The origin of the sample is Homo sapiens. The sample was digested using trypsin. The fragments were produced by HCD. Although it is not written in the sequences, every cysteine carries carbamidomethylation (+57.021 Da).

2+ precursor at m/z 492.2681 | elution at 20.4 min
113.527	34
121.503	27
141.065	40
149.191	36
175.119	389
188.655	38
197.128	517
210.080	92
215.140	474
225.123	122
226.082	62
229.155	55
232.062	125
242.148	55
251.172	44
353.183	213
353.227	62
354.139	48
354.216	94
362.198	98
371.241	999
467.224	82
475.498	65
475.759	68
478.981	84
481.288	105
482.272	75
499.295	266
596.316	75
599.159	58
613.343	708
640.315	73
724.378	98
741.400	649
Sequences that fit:
1) ELQNQPVR, high, 99%
PTMs: none
Elemental formula: C41H70N14O14
Matched intensity: 82%
Bonds covered: 5 of 7
From protein: Chaperonin-containing T-complex member BBS12 (BBS12, Q6ZW61)
Location: 348-355
Observed mass: 982.522 Da
Ions assigned: 175.119 [y1], 197.128 [int. PV], 215.140 [a2], 225.123 [b2-18], 242.148 [int. LQ], 353.183 [b3-18], 354.216 [y3-17], 371.241 [y3], 467.224 [b4-18], 481.288 [y4-18], 482.272 [y4-17], 499.295 [y4], 596.316 [y5-17], 613.343 [y5], 724.378 [y6-17], 741.400 [y6]